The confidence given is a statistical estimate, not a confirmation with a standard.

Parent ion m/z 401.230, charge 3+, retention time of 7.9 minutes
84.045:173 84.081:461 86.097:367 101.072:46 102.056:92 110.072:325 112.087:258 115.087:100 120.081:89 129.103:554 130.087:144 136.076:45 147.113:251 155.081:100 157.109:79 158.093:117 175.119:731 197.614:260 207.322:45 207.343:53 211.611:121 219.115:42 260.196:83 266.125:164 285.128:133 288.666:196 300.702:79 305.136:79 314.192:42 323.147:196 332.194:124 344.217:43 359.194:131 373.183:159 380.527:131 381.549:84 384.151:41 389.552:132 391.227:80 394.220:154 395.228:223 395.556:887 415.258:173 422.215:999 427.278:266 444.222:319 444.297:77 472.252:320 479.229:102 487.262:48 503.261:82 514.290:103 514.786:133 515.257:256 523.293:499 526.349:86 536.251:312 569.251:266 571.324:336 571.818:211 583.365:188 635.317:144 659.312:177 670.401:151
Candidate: RSEAASGVLRR - 99%
Mods: none | Calculated monoisotopic mass: 1200.6687 Da | Share of listed intensity explained: 44% | Cleavages seen: 7 of 10 | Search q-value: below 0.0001 | Protein match: Zinc finger protein 185 (ZNF185, O15231) | Location: 177-187 | Observed mass: 1200.668 Da | Order not shown by the fragments: S2-E3, V8-R10
Fragment ions:
E-H2O immonium: 84.045
L/I immonium: 86.097
E immonium: 102.056
R-NH3 immonium: 112.087
y1-H2O: 157.109
y1-NH3: 158.093
y1: 175.119
y5^2: 300.702
y2-NH3: 314.192
y6^2: 344.217
b3: 373.183
precursor-H2O^3: 395.228
precursor-NH3^3: 395.556
y8^2: 415.258
y3-NH3: 427.278
b4: 444.222
a5: 487.262
b10^2: 514.290
y10-NH3^2: 514.786
b5: 515.257
y10^2: 523.293
y4-NH3: 526.349
y5-NH3: 583.365
b7: 659.312
y6-NH3: 670.401

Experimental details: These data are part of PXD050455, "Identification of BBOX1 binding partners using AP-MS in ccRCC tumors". The sample analysed here came from Homo sapiens. The sample: material: cell-derived xenograft tumor; extract: HA-agarose immunoprecipitate, tryptic digest. Proteolysis was carried out with trypsin. The mass spectrometer used was Q Exactive HF, with HCD as the fragmentation method.